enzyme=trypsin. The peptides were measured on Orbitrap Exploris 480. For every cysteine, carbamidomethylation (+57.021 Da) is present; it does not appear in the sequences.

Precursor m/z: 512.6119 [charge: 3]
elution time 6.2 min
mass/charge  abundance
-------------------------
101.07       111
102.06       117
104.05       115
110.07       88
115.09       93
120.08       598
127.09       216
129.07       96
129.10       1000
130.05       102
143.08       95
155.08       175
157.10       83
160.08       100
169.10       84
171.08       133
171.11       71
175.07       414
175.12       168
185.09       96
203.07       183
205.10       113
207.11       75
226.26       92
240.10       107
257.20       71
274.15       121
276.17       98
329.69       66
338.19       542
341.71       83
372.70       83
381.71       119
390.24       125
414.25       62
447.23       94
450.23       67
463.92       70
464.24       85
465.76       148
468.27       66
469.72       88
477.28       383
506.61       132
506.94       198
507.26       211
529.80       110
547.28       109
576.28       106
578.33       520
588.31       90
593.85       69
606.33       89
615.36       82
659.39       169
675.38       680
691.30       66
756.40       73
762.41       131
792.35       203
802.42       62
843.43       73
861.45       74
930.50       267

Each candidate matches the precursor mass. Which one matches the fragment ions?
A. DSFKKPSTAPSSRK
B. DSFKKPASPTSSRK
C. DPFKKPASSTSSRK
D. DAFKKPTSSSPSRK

Pick B, DSFKKPASPTSSRK. The counts of b and y ions that match are 8 for A, 13 for B, 3 for C and 2 for D.

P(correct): 99%
Peak labels:
120.08: immonium F
129.10: y1-18
157.10: int(SP-28)
169.10: int(PA)
175.07: a2
185.09: int(SP)
203.07: b2
257.20: int(KK)
276.17: int(FK)
338.19: y6^2+
372.70: y7-18^2+
381.71: y7^2+
465.76: y9^2+
477.28: y4
506.61: prec-18^3+
506.94: prec-17^3+
529.80: y10^2+
578.33: y5
593.85: y11^2+
606.33: b5
675.38: y6
756.40: b7-18
762.41: y7
843.43: b8-18
861.45: b8
930.50: y9